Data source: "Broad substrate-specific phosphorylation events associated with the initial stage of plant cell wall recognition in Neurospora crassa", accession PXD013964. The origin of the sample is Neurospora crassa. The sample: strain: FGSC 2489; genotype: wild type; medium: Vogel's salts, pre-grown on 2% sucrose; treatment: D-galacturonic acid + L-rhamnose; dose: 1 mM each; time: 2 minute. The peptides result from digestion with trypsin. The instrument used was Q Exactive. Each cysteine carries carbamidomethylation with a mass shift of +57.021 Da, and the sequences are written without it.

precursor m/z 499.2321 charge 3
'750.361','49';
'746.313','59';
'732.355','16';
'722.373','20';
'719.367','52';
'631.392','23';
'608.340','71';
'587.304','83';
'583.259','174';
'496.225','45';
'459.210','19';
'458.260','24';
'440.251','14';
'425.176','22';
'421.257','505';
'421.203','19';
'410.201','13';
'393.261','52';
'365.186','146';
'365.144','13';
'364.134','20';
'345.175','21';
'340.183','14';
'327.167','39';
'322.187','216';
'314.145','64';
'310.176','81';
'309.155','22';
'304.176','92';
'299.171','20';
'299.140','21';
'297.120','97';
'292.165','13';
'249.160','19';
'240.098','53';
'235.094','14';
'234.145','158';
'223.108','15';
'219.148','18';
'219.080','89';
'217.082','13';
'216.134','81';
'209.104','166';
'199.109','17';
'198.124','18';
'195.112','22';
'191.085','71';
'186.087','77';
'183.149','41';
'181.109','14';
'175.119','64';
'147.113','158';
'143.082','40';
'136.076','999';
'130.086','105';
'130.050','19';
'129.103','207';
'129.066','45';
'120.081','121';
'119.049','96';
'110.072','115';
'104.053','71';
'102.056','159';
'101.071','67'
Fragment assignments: y1 +K (147.113) | y2 +S (234.145) | y3 +M (365.186) | y4 +M (496.225) | y5 +S (583.259) | y6 +Y (746.313) | b2 +KS (216.134) | b3 +E (345.175) | b4 +L (458.260) | b5 +E (587.304) | b6 +Y (750.361) | y1-H2O (129.103) | y1-NH3 (130.086) | y6-NH3++ (365.144) | b2-H2O (198.124) | b2-NH3 (199.109) | b3-H2O (327.167) | b4-H2O (440.251) | b6-H2O (732.355) | a6 (722.373) | SM-CO internal (191.085) | SE internal (217.082) | SM internal (219.080) | SELE internal (459.210) | immonium E (102.056) | immonium M (104.053) | immonium Y (136.076)
Interpretation: KSELEYYSMMSK
Confidence in the match: almost certain
Mods: none; Molecular formula: C65H102N14O22S2; Precursor error: +0.7 ppm; Explained intensity: 54%; Cleavages seen: 10 of 11; Protein's organism: Neurospora crassa; Observed mass: 1494.674 Da; Stretches of unproven order: K1-S2